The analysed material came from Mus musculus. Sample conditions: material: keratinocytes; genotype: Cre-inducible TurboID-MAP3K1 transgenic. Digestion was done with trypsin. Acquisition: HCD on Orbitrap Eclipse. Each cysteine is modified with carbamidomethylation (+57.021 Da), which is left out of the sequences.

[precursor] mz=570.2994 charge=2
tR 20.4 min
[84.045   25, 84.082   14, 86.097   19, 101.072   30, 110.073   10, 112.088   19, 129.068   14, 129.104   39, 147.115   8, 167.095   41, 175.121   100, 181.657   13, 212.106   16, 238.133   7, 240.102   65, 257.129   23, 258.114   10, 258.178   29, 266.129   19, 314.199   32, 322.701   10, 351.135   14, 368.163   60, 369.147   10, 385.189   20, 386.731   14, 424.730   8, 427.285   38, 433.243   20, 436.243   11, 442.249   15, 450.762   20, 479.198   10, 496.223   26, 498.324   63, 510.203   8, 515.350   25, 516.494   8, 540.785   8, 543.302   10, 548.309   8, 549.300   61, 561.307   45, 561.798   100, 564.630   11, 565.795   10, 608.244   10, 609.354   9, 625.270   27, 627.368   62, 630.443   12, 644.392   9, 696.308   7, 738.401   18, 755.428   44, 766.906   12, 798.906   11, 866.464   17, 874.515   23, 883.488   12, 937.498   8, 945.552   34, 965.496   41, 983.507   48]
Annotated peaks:
175.121 → y1
515.350 → y4
258.178 → y4^2
644.392 → y5
322.701 → y5^2
386.731 → y6^2
450.762 → y7^2
240.102 → b2
368.163 → b3
496.223 → b4
625.270 → b5
696.308 → b6
965.496 → b8
314.199 → y2-17
427.285 → y3-17
498.324 → y4-17
627.368 → y5-17
755.428 → y6-17
883.488 → y7-17
442.249 → y7-17^2
351.135 → b3-17
479.198 → b4-17
608.244 → b5-17
84.045 → a1
212.106 → a2
937.498 → a8
561.307 → p-18^2
561.798 → p-17^2
257.129 → int QQ
258.114 → int QE
385.189 → int QQQ
86.097 → Imm-L/I
101.072 → Imm-Q
112.088 → Imm-R-17
Proposed sequence: [-17.0265]-QQQQEALRR, probability 99%
PTMs: cyclisation to pyroglutamate on the N-terminus; Molecular formula: C46H78N18O16; Calculated monoisotopic mass: 1138.5843 Da; Backbone bonds with an ion: 6 of 8; Protein's organism: Mus musculus; Precursor neutral mass: 1138.584 Da